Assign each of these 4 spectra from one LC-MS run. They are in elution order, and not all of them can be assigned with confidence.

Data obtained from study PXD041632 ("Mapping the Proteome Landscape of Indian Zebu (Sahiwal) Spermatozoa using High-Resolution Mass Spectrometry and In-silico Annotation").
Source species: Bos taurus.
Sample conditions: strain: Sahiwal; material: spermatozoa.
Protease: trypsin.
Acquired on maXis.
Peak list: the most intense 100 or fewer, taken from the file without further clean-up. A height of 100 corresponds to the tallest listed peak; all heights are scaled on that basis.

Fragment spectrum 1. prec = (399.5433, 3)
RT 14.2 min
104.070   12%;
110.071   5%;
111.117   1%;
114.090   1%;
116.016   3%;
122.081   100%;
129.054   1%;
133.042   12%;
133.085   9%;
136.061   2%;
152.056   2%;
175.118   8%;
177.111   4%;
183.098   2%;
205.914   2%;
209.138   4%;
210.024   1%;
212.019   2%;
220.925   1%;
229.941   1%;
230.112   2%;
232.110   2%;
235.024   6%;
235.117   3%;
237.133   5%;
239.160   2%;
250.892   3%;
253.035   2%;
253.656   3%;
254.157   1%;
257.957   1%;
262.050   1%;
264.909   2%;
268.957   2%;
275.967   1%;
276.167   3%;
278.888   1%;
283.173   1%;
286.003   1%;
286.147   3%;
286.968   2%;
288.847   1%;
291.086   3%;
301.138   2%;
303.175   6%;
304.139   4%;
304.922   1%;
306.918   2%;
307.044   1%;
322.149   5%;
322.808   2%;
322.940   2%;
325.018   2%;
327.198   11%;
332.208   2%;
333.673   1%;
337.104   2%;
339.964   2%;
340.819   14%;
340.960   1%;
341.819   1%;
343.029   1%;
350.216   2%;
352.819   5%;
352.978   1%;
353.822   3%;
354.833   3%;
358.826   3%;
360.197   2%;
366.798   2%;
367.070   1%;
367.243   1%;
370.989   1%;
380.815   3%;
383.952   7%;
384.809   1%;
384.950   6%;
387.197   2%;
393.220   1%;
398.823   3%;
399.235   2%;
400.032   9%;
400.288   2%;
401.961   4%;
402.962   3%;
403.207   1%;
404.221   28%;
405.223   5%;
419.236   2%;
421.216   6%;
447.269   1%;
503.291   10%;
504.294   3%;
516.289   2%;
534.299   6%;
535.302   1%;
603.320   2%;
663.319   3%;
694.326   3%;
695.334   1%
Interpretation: SPHVLC[Carbamidomethyl]VTQR
Assignment confidence: confident
Lower-ranked matches: nothing close
Precursor error: -4.3 ppm
Explained intensity: 28%
Peak assignments:
imm H: 110.071
imm C(cam): 133.042
y1: 175.118
y2-NH3: 286.147
y2: 303.175
b3-H2O: 304.139
b3: 322.149
int(HVL): 350.216
y3-NH3: 387.197
a4: 393.220
b4-H2O: 403.207
y3: 404.221
y3 isotope: 405.223
b4: 421.216
int(PHVL): 447.269
y4: 503.291
y4 isotope: 504.294
b5-H2O: 516.289
b5: 534.299
b5 isotope: 535.302
y5: 663.319
b6: 694.326
b6 isotope: 695.334

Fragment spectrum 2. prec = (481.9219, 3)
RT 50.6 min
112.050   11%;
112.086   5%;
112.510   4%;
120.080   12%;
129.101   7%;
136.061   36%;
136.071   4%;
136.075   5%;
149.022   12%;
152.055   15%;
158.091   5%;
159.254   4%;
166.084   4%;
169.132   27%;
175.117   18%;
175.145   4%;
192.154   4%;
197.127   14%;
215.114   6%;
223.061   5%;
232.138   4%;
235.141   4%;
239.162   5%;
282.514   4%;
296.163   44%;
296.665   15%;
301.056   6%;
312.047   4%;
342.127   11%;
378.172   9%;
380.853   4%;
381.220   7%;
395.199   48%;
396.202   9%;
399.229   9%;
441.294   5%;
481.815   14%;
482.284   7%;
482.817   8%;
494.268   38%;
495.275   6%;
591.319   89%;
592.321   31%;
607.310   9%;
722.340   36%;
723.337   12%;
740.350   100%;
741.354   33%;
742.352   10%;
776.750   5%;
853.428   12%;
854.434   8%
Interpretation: ELRPEDIPVYGR
Assignment confidence: confident
Lower-ranked matches: nothing close
Precursor error: -5.5 ppm
Explained intensity: 77%
From protein: Protamine-2 (PRM2, P19782)
Peak assignments:
imm R-NH3: 112.086
imm Y: 136.075
y1-NH3: 158.091
int(PV-CO): 169.132
y1: 175.117
int(PV): 197.127
y2-NH3: 215.114
y2: 232.138
y5++: 296.163
y5++ isotope: 296.665
int(PED): 342.127
y3-NH3: 378.172
b3-H2O: 381.220
y3: 395.199
y3 isotope: 396.202
b3: 399.229
y4: 494.268
y4 isotope: 495.275
y5: 591.319
y5 isotope: 592.321
b5-H2O: 607.310
b6-H2O: 722.340
b6-H2O isotope: 723.337
b6: 740.350
b6 isotope: 741.354
b6 2nd isotope: 742.352
b7: 853.428
b7 isotope: 854.434

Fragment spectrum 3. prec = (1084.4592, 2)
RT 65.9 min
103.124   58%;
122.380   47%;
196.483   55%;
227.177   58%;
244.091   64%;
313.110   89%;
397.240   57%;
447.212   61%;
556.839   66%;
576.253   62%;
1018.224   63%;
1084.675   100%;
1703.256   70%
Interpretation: LLNESPFNC[Carbamidomethyl]EDLC[Carbamidomethyl]EGENK
Assignment confidence: tentative
Lower-ranked matches: nothing close
Peak assignments:
b2: 227.177
y4: 447.212
y5: 576.253

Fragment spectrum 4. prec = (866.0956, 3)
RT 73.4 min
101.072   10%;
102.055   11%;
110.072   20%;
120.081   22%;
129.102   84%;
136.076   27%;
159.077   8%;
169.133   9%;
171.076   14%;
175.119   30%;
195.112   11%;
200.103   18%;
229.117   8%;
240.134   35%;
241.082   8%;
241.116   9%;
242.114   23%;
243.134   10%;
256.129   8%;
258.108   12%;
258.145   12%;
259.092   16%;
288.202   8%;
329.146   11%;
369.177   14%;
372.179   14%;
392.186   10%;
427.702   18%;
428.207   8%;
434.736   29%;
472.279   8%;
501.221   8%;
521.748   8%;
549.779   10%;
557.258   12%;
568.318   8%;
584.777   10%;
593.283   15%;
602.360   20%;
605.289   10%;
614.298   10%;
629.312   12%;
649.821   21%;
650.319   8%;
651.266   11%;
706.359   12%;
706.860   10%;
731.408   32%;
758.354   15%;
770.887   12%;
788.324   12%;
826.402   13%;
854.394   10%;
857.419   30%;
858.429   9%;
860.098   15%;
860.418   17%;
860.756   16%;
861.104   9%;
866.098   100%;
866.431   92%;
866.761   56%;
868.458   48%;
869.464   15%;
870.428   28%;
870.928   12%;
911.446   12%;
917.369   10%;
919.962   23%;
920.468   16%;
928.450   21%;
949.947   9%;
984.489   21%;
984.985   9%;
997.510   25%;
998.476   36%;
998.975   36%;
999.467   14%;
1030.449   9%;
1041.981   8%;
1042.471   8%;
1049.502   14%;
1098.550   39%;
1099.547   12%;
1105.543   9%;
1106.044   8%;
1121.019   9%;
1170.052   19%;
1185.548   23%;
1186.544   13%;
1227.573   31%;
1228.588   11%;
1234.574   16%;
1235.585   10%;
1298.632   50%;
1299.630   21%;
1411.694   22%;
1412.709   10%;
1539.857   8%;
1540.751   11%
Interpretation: KEELEEVAQELAETEHENTVLR
Assignment confidence: confident
Lower-ranked matches: nothing close
Precursor error: -0.6 ppm
Explained intensity: 72%
From protein: Outer dense fiber protein 2 (ODF2, Q2T9U2)
Peak assignments:
imm Q: 101.072
imm E: 102.055
imm H: 110.072
y1: 175.119
int(AQ): 200.103
int(EV): 229.117
b2-H2O: 240.134
int(EE-H2O): 241.082
b2-NH3: 241.116
int(EL): 243.134
int(QE): 258.108
b2: 258.145
int(EE): 259.092
y2: 288.202
int(AQE): 329.146
b3-H2O: 369.177
y7++: 434.736
int(EELE): 501.221
y9++: 549.779
b10-NH3++: 584.777
b10++: 593.283
y5: 602.360
y10-H2O++: 605.289
y10++: 614.298
b5: 629.312
b11++: 649.821
b11++ isotope: 650.319
y12++: 706.359
y12++ isotope: 706.860
y6: 731.408
b6: 758.354
y13++: 770.887
y14-NH3++: 826.402
b7: 857.419
b7 isotope: 858.429
precursor-H2O+++: 860.098
precursor-NH3+++: 860.418
precursor-NH3+++ isotope: 860.756
precursor+++: 866.098
precursor+++ isotope: 866.431
precursor+++ 2nd isotope: 866.761
y7: 868.458
y7 isotope: 869.464
y15++: 870.428
y15++ isotope: 870.928
b8-NH3: 911.446
y16++: 919.962
y16++ isotope: 920.468
b8: 928.450
y17++: 984.489
y17++ isotope: 984.985
y8: 997.510
y9: 1098.550
y9 isotope: 1099.547
y19++: 1105.543
y19++ isotope: 1106.044
y20++: 1170.052
b10: 1185.548
b10 isotope: 1186.544
y10: 1227.573
y21++: 1234.574
b11: 1298.632
b11 isotope: 1299.630
y12: 1411.694
y12 isotope: 1412.709
y13: 1540.751